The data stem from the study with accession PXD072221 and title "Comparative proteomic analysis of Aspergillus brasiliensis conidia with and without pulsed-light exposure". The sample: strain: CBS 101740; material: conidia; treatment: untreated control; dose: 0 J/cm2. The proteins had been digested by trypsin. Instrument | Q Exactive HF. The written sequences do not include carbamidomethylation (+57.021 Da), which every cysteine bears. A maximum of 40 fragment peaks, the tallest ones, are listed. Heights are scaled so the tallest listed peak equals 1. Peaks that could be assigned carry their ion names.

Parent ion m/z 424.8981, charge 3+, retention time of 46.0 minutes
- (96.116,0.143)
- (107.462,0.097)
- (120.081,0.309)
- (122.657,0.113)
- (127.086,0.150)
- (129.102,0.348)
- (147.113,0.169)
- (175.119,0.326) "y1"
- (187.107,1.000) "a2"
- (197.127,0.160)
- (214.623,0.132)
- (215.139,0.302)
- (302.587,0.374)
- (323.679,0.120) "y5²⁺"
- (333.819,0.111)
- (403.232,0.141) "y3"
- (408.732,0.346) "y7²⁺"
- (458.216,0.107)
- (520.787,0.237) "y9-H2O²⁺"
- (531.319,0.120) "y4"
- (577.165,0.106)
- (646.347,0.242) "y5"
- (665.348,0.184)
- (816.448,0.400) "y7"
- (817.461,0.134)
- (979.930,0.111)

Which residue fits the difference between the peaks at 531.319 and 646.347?
The difference is 115.028, which corresponds to aspartate (D), residue mass 115.027.

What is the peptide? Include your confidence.
DVEIGLDKIDR (99%)